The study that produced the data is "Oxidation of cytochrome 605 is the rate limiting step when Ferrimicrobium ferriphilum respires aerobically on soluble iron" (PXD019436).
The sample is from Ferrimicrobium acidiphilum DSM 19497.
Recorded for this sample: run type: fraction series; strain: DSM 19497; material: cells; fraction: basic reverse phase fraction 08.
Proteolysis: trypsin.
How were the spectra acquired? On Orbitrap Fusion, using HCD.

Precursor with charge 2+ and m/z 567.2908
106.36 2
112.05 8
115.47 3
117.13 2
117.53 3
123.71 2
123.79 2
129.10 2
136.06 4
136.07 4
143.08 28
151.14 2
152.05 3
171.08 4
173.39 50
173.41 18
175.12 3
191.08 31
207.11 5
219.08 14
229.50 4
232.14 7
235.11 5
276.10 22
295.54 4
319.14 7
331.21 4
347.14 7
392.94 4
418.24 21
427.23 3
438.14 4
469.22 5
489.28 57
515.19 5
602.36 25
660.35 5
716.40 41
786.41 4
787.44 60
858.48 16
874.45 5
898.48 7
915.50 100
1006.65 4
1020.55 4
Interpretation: SMGAANLASVGR
Assignment confidence: 0.99
Alternatives: n/a
Theoretical neutral mass: 1132.5659 Da
Backbone bonds with an ion: 10 of 11
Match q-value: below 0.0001
Observed mass: 1132.567 Da
Specificity: one end was not made by the enzyme
Order taken from the database: S1-M2
Ions assigned:
internal AA 143.08
y(1) 175.12
a(2) 191.08
b(2) 219.08
y(2) 232.14
b(3) 276.10
a(4) 319.14
y(3) 331.21
b(4) 347.14
y(4) 418.24
y(5) 489.28
b(6)-NH3 515.19
y(6) 602.36
y(7) 716.40
y(8) 787.44
y(9) 858.48
y(10) 915.50